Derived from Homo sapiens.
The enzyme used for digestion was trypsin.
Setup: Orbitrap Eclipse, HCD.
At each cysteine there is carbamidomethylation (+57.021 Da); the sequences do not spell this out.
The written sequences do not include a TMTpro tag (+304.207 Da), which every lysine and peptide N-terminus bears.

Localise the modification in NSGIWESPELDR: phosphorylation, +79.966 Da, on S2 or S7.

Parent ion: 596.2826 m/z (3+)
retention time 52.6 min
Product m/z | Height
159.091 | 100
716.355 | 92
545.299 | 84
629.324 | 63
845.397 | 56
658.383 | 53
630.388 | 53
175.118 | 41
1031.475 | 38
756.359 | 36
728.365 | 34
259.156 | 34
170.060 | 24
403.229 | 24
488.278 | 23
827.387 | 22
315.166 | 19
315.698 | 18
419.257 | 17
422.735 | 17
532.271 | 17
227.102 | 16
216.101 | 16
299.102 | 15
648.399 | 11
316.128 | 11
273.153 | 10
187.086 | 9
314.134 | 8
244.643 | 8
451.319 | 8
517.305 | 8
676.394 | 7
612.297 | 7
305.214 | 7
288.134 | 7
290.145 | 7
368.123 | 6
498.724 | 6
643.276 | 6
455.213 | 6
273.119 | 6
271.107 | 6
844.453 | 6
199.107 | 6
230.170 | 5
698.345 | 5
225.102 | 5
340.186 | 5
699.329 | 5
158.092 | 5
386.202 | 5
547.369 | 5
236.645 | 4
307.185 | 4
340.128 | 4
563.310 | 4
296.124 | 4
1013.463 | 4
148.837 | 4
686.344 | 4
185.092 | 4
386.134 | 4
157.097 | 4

S2 is the site: NS[Phospho]GIWESPELDR. y6 at 716.355, y7 at 845.397 and y8 at 1031.475 can be explained by S2 but not by S7.

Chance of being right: 99%
Interpreted peaks: 157.097: SP-CO internal, 158.092: y1-NH3, 159.091: W immonium, 175.118: y1, 185.092: SP internal, 199.107: PE-CO internal, 227.102: PE internal, 273.119: y2-NH3, 288.134: WE-CO internal, 290.145: y2, 296.124: ESP-H2O internal, 305.214: cleaved tag, 314.134: ESP internal, 315.166: y5++, 316.128: WE internal, 340.186: PEL internal, 386.202: y3-NH3, 403.229: y3, 419.257: b1, 455.213: PELD internal, 488.278: b2-H3PO4, 532.271: y4, 545.299: b3-H3PO4, 612.297: y5-NH3, 629.324: y5, 643.276: b3, 658.383: b4-H3PO4, 698.345: y6-H2O, 699.329: y6-NH3, 716.355: y6, 728.365: a4, 756.359: b4, 827.387: y7-H2O, 845.397: y7, 1013.463: y8-H2O, 1031.475: y8